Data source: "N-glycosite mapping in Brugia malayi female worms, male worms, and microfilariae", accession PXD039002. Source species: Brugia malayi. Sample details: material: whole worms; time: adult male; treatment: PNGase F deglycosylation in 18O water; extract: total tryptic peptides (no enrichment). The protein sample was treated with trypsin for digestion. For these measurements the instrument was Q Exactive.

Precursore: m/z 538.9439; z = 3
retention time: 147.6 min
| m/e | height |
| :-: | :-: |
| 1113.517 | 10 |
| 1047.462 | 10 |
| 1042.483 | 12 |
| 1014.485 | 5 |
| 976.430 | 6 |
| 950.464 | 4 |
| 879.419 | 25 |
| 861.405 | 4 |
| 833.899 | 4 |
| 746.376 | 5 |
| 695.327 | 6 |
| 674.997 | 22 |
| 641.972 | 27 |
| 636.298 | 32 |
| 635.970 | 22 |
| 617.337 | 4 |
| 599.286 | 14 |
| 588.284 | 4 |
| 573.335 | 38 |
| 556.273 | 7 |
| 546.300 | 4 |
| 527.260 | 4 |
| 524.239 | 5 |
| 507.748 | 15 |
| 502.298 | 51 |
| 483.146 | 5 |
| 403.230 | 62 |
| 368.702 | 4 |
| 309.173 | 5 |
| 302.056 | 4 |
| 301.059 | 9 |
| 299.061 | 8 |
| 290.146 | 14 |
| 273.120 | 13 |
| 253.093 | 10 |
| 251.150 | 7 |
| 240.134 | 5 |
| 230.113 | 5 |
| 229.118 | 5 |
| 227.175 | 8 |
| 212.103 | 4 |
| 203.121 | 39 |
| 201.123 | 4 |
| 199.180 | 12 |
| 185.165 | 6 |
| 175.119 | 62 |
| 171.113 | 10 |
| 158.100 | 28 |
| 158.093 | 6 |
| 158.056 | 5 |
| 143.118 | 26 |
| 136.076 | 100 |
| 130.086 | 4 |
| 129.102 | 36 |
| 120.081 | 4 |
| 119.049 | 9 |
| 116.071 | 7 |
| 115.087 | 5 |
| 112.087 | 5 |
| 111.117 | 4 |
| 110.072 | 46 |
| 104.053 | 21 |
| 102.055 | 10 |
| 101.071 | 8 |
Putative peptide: LLLHDDDGYAVIDR
P(correct): 99%
Precursor error: +3.1 ppm
Matched intensity: 57%
Bond coverage: 7 of 13
Order taken from the database: L3-G8
Peak assignments:
* 110.072 = imm H
* 112.087 = imm R-17
* 136.076 = imm Y
* 143.118 = int AV-28
* 158.093 = y1-17
* 171.113 = int AV
* 175.119 = y1
* 199.180 = a2
* 201.123 = int ID-28
* 227.175 = b2
* 229.118 = int ID
* 251.150 = int LH
* 253.093 = int HD
* 273.120 = y2-17
* 290.146 = y2
* 368.702 = y6^2
* 403.230 = y3
* 483.146 = int HDDD
* 502.298 = y4
* 573.335 = y5
* 861.405 = b8-18
* 879.419 = b8
* 1014.485 = a9
* 1042.483 = b9
* 1113.517 = b10